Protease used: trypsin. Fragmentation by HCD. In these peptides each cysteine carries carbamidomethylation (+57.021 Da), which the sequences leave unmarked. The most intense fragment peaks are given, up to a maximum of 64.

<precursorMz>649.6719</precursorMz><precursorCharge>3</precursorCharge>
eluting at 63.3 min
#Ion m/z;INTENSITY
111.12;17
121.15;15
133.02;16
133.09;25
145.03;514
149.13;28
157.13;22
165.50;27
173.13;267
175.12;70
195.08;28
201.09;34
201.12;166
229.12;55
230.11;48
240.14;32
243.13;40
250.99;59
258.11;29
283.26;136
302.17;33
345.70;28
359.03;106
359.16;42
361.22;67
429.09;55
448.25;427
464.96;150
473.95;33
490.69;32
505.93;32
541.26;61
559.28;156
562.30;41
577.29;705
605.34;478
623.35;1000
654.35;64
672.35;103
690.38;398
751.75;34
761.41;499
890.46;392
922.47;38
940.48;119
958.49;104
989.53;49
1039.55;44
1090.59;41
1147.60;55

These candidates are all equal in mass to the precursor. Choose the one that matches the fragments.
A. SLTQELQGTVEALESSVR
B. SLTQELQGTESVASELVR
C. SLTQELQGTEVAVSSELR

Answer A: SLTQELQGTVEALESSVR. Matched b and y ion counts: 16 for A, 9 for B and 12 for C.

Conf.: 0.99
Fragment matches: [(173.13, "a2"), (175.12, "y1"), (201.09, "int. EA"), (201.12, "b2"), (229.12, "int. VE"), (230.11, "int. TQ"), (243.13, "int. EL"), (258.11, "int. QE"), (302.17, "b3"), (345.70, "y6(2+)"), (359.16, "int. TQE"), (361.22, "y3"), (448.25, "y4"), (541.26, "b5-18"), (559.28, "b5"), (577.29, "y5"), (654.35, "b6-18"), (672.35, "b6"), (690.38, "y6"), (761.41, "y7"), (890.46, "y8"), (940.48, "b9-18"), (958.49, "b9"), (989.53, "y9"), (1039.55, "b10-18"), (1090.59, "y10"), (1147.60, "y11")]